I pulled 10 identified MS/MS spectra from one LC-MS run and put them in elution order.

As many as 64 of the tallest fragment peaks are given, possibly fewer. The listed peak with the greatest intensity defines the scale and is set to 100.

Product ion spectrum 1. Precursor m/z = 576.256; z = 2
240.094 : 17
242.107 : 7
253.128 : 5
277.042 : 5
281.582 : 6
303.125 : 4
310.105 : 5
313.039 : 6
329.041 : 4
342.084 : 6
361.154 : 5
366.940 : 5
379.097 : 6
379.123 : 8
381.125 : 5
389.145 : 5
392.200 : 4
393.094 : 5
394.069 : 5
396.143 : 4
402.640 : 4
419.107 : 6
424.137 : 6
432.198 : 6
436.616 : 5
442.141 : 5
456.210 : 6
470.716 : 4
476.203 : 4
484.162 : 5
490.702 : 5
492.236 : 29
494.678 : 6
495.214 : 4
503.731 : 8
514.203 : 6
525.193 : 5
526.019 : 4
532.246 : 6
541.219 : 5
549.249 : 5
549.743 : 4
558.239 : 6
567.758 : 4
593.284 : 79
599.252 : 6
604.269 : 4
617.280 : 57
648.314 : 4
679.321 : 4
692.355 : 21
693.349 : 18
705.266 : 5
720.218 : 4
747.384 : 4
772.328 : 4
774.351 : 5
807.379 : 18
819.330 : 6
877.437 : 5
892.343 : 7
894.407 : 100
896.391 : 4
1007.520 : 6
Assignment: EQSDVTTSER (near certain)
Bonds covered: 5 of 9
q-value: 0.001
Fragment ions: 894.407 = y8 | 593.284 = y5 | 492.236 = y4 | 692.355 = y6 | 807.379 = y7 | 240.094 = b2-H2O | 541.219 = b5-H2O

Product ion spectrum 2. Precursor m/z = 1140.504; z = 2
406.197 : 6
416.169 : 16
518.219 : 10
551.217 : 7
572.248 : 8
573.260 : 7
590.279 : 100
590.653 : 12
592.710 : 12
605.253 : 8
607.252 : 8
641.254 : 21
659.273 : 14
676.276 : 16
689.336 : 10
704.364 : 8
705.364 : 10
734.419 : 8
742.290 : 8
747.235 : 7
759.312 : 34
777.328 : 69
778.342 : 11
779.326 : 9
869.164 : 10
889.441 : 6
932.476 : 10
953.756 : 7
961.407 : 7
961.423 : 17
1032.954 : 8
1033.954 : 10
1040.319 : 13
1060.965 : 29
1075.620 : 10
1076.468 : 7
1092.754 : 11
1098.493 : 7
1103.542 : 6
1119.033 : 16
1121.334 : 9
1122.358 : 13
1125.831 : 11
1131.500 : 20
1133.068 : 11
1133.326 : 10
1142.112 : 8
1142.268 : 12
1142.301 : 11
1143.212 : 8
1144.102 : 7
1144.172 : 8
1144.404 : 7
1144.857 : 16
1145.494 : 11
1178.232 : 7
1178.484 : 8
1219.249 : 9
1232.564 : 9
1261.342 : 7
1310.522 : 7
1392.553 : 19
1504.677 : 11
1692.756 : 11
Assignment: SQSQSSATPSSESQGQLPSSSGR (very likely)
Bonds covered: 11 of 22
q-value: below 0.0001
Fragment ions: 590.279 = y6 | 777.328 = b8 | 759.312 = b8-H2O | 1131.500 = precursor-H2O++ | 1392.553 = b14 | 961.423 = b10 | 676.276 = b7 | 659.273 = b7-NH3 | 518.219 = b5 | 1232.564 = y12 | 605.253 = b6 | 1032.954 = y21++ | 573.260 = y6-NH3 | 406.197 = y4 | 1103.542 = y11

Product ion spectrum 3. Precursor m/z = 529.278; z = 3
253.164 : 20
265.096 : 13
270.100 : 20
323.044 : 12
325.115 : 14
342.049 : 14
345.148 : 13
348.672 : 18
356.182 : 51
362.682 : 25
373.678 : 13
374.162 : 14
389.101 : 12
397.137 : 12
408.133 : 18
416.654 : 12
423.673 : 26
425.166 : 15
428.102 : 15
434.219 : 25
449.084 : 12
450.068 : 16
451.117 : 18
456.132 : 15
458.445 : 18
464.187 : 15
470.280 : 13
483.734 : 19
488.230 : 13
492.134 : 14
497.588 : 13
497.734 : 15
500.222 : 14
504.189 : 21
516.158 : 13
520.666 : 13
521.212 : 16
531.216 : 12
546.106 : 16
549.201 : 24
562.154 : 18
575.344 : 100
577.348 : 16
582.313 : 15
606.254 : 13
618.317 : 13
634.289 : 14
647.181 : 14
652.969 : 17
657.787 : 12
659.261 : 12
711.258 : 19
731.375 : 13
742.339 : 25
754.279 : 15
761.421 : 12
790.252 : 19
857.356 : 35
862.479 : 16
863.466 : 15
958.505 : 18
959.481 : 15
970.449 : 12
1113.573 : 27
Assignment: HVHVHNTWSSILR (very likely)
Bonds covered: 4 of 12
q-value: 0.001
Fragment ions: 575.344 = y5 | 356.182 = b3-H2O | 1113.573 = y9 | 362.682 = b6++ | 958.505 = y8-H2O | 862.479 = y7 | 959.481 = y8-NH3 | 497.734 = b8-NH3++ | 488.230 = internal HVHN | 761.421 = y6

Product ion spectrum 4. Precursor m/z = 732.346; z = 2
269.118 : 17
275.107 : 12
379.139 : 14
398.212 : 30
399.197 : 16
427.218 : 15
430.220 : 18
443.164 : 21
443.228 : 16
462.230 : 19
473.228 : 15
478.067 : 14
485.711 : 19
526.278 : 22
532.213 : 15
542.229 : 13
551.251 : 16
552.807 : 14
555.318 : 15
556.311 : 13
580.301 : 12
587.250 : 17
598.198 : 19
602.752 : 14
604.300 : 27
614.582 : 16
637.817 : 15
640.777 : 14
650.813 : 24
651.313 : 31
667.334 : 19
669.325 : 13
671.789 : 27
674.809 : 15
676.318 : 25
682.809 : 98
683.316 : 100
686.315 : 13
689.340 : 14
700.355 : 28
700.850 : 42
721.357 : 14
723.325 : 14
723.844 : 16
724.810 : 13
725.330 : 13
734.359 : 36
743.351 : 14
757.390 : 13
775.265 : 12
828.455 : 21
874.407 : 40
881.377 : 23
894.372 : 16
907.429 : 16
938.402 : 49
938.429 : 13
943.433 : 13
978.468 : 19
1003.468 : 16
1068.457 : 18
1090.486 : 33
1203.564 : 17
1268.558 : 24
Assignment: VPLSEGC[+57.0215]SQALM[+15.9949]R (very likely)
Bonds covered: 4 of 12
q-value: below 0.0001
Fragment ions: 683.316 = y12++ 13C | 682.809 = y12++ | 874.407 = y8-CH4SO | 1090.486 = y10-CH4SO | 651.313 = y12-CH4SO++ 13C | 650.813 = y12-CH4SO++ | 881.377 = y7 | 526.278 = b5 | 1203.564 = y11-CH4SO | 723.844 = precursor-NH3++ | 723.325 = precursor-H2O++ | 743.351 = b7 | 721.357 = y6 | 725.330 = b7-H2O | 938.429 = y8

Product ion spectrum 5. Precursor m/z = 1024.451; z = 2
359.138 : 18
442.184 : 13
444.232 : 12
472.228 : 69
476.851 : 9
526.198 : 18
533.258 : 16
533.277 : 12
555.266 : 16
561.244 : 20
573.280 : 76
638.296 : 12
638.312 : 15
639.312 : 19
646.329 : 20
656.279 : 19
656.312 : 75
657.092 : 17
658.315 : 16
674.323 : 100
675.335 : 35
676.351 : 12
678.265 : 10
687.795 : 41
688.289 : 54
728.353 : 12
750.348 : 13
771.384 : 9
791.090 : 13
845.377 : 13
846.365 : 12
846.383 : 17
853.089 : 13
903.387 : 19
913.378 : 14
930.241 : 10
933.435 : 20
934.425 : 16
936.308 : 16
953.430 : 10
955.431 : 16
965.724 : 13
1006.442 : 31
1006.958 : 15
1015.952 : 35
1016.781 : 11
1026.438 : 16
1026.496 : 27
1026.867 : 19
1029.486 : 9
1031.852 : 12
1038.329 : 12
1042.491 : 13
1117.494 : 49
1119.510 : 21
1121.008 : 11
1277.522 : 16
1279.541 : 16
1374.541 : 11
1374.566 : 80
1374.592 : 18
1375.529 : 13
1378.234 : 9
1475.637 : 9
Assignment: AATDITTPC[+57.0215]PSSPESPSSSR (very likely)
Bonds covered: 10 of 19
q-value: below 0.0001
Fragment ions: 674.323 = b7 | 573.280 = b6 | 656.312 = b7-H2O | 472.228 = b5 | 1117.494 = y11 | 687.795 = y13++ | 1015.952 = precursor-NH3++ | 933.435 = y9 | 1374.592 = y13 | 846.383 = y8 | 1277.522 = y12 | 555.266 = b6-H2O | 845.377 = y16++ | 533.277 = y5 | 953.430 = y18++ | 1475.637 = y14 | 771.384 = b8

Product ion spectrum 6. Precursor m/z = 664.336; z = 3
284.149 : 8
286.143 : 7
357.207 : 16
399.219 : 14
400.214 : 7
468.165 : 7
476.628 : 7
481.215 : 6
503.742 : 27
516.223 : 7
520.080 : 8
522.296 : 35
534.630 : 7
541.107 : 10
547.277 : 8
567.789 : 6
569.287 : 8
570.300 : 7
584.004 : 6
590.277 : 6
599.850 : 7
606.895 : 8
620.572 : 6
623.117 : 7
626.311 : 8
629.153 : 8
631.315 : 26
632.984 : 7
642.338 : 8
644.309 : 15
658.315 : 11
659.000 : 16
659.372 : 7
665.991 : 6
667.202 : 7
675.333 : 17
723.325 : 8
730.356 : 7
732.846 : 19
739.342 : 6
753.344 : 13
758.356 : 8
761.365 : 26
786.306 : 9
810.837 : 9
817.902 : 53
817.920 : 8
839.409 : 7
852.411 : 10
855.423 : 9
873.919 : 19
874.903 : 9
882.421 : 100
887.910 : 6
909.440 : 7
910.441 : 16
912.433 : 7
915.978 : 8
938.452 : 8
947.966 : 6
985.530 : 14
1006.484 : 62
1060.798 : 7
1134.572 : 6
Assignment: VKEIGDTNKPGNTDFSIR (near certain)
Bonds covered: 11 of 17
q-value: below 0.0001
Fragment ions: 882.421 = y16++ | 1006.484 = y9 | 817.902 = y15++ | 522.296 = y4 | 503.742 = y9++ | 761.365 = y14++ | 631.315 = y17+++ | 873.919 = y16-NH3++ | 732.846 = y13++ | 675.333 = y12++ | 357.207 = b3 | 985.530 = b9 | 852.411 = y7 | 642.338 = b6 | 909.440 = y8 | 839.409 = b8-H2O | 570.300 = b11++ | 567.789 = y10++ | 1134.572 = y10

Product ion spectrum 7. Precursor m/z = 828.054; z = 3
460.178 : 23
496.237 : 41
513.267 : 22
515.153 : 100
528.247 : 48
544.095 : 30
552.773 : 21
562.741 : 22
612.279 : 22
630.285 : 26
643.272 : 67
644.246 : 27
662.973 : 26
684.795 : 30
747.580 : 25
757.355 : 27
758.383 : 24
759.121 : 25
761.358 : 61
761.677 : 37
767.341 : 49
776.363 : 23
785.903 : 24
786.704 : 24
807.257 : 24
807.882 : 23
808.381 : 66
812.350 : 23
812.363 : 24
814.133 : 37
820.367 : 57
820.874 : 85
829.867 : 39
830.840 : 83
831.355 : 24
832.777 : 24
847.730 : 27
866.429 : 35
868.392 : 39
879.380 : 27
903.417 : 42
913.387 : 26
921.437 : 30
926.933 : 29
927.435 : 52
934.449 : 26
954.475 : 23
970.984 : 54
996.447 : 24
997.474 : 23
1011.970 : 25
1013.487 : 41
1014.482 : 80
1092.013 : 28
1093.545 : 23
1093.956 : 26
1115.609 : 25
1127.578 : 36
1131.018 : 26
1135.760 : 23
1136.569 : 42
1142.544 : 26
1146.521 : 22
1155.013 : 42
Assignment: AEVC[+57.0215]GIHTGPLEDSLFLDHSER (very likely)
Bonds covered: 9 of 21
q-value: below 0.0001
Fragment ions: 643.272 = y5 | 761.358 = y20+++ | 927.435 = y16++ 13C | 767.341 = b7 | 528.247 = y4 | 903.417 = y7 | 868.392 = b8 | 926.933 = y16++ | 1092.013 = y19++ | 630.285 = b6 | 807.882 = y14++ | 460.178 = b4 | 612.279 = b6-H2O

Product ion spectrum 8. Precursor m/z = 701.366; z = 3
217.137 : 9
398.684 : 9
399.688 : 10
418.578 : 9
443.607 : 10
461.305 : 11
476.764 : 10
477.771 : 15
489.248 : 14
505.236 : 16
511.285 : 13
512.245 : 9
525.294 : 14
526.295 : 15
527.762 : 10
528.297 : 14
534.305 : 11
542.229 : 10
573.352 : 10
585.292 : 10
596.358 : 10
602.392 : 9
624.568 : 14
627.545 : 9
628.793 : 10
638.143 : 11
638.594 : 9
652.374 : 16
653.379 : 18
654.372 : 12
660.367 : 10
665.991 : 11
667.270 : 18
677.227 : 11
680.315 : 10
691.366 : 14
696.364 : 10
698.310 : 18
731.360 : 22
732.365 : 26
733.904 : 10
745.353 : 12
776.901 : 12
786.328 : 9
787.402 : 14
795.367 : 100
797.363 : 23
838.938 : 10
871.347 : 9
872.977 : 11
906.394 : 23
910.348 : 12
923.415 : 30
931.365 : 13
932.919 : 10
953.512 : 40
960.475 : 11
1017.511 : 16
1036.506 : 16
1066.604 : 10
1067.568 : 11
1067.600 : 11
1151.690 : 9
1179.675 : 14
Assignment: KGPNVVGPFGLLQPFADAM[+15.9949]K (very likely)
Bonds covered: 6 of 19
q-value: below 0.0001
Fragment ions: 795.367 = y7 | 953.512 = b10 | 923.415 = y8 | 906.394 = y8-NH3 | 698.310 = y6 | 652.374 = b7 | 1036.506 = y9 | 1179.675 = b12 | 525.294 = b11-NH3++ | 654.372 = b13++ | 1067.600 = b11 13C | 1066.604 = b11 | 1151.690 = a12

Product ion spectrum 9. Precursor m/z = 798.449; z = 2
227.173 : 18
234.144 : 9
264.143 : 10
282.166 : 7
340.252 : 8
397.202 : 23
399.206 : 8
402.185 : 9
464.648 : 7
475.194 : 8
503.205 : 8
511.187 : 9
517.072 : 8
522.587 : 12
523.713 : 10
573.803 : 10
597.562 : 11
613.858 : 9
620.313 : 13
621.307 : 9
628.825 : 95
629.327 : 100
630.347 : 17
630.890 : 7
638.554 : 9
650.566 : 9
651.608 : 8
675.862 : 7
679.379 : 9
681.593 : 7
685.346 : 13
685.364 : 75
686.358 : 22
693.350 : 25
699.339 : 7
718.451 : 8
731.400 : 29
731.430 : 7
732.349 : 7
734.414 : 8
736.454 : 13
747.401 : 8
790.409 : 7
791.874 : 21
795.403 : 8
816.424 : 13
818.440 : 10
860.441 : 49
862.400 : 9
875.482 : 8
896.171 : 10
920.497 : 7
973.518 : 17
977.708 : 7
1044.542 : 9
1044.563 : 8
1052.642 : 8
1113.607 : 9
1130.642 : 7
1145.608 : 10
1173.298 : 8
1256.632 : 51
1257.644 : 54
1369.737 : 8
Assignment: LLLPDAIETLDNLR (near certain)
Bonds covered: 7 of 13
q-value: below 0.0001
Fragment ions: 629.327 = y11++ 13C | 628.825 = y11++ | 685.364 = y12++ | 1257.644 = y11 13C | 1256.632 = y11 | 860.441 = y7 | 731.400 = y6 | 397.202 = internal LPDA | 227.173 = b2 | 630.347 = y5 | 973.518 = y8 | 736.454 = b7 | 620.313 = y11-NH3++ | 1044.563 = y9 | 718.451 = b7-H2O | 1369.737 = y12 | 340.252 = b3

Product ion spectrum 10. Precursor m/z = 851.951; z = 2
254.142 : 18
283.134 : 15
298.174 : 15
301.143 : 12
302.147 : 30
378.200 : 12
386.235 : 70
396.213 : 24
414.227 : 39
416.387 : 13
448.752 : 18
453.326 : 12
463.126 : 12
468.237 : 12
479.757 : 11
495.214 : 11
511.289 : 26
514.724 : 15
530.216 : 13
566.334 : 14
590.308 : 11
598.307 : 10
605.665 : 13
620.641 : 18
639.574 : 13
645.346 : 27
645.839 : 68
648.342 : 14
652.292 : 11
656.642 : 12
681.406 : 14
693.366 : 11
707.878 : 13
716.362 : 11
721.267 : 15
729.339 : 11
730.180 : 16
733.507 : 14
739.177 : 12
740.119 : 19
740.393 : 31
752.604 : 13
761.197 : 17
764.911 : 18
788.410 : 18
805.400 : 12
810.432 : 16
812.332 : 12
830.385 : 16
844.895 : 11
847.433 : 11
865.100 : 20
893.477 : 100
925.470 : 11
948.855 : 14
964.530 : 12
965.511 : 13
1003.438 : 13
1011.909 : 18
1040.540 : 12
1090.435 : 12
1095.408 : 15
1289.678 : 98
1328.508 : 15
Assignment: AASALPDLAPDVFFLR (very likely)
Bonds covered: 5 of 15
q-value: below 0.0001
Fragment ions: 893.477 = y7 | 1289.678 = y11 | 386.235 = a5 | 414.227 = b5 | 645.346 = y11++ | 511.289 = b6 | 810.432 = b9 | 681.406 = y5 | 964.530 = y8 | 693.366 = y12-NH3++

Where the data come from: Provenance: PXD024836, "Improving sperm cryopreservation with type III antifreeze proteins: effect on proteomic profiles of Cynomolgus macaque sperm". Sample conditions: organism: Macaca fascicularis; material: sperm. The digestion used trypsin. The measurements were made on timsTOF Pro.